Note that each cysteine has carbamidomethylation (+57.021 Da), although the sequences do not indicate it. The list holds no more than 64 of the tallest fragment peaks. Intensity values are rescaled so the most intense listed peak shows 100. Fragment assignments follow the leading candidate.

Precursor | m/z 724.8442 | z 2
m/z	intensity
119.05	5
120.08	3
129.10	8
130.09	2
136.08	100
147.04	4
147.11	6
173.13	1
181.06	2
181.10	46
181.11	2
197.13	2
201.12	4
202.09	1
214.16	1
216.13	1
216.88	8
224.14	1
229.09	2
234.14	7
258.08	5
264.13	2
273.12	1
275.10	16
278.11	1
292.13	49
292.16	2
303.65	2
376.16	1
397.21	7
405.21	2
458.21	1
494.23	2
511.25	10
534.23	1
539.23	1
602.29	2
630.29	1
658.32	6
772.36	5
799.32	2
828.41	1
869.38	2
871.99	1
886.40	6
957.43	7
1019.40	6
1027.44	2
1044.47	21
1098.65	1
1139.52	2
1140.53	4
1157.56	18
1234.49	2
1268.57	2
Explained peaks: y1 = 147.11 | y2 = 234.14 | y3 = 397.21 | y4 = 511.25 | y5 = 658.32 | y6 = 772.36 | y7 = 886.40 | y8 = 957.43 | y9 = 1044.47 | y10 = 1157.56 | b2 = 292.13 | b3 = 405.21 | y1-H2O = 129.10 | y1-NH3 = 130.09 | y2-H2O = 216.13 | y4-NH3 = 494.23 | y7-NH3 = 869.38 | y9-NH3 = 1027.44 | y10-NH3 = 1140.53 | b2-NH3 = 275.10 | a2 = 264.13 | int(LS-CO) = 173.13 | int(LS) = 201.12 | int(NN) = 229.09 | int(SAN) = 273.12 | int(NY) = 278.11 | int(NNF) = 376.16 | immonium F = 120.08 | immonium Y = 136.08
First choice: YQLSANNFNYSK - 0.99
Mods: none
Share of listed intensity explained: 74%
Source protein: Transporter substrate-binding domain-containing protein (IGS65_005615, A0AAX1JZT6)
Location: 91-102
Species: Streptococcus mutans
Neutral mass: 1447.674 Da

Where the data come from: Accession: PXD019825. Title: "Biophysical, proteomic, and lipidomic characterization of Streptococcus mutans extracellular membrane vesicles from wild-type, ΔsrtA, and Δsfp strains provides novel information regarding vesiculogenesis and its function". The material is from Streptococcus mutans serotype C. Sample conditions: material: cytoplasmic membrane; medium: Terleckyj defined medium; genotype: srtA deletion. The peptides result from digestion with trypsin. Source instrument: Q Exactive HF.